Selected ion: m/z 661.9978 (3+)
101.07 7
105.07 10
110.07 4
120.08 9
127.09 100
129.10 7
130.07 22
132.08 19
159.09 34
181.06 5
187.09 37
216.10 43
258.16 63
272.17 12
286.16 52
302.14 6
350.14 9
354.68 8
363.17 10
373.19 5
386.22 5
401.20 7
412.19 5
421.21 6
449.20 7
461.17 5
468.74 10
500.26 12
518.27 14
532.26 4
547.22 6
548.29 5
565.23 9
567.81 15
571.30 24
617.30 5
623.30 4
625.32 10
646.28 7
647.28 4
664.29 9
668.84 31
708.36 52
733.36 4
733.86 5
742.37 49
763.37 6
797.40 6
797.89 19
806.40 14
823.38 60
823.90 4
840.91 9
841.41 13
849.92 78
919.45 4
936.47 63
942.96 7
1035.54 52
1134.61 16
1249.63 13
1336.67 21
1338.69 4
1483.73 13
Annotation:
imm. Q 101.07
imm. H 110.07
imm. F 120.08
imm. W 159.09
internal SQ 216.10
a2+ 258.16
y2+ 272.17
b2+ 286.16
internal SDV 302.14
internal FSD 350.14
y6++ 354.68
internal SQF 363.17
b3+ 373.19
y3+ 386.22
internal SDVV 401.20
y7++ 412.19
internal FSDV 449.20
y8++ 468.74
y4+ 500.26
y9++ 518.27
y10++ 567.81
y5+ 571.30
y11++ 625.32
y12++ 668.84
y6+ 708.36
y13-H2O++ 733.36
b13-H2O++ 733.86
y13++ 742.37
y14-H2O++ 797.40
y14-NH3++ 797.89
y14++ 806.40
y7+ 823.38
y15-H2O++ 840.91
y15-NH3++ 841.41
y15++ 849.92
y8+ 936.47
y16++ 942.96
y9+ 1035.54
y10+ 1134.61
y11+ 1249.63
y12+ 1336.67
y13+ 1483.73
Matches:
  VWSQFSDVVIDHANNPR (confidence 99%)
Mods: none
Elemental formula: C88H130N26O27
Precursor error: +5.9 ppm
Explained intensity: 76%
Backbone bonds with an ion: 15 of 16
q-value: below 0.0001
Neutral mass: 1982.972 Da
Residues the ladder does not order: P16-R17

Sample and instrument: The sample is from Desulfofundulus sp. TPOSR. The sample: strain: TPOSR (DSM 110707); genome: GCF_011393055.1; material: cells; treatment: lactate (20 mM) as electron donor; time: mid-exponential phase. Proteolysis was carried out with trypsin. Spectra from Orbitrap Exploris 480, fragmentation method HCD.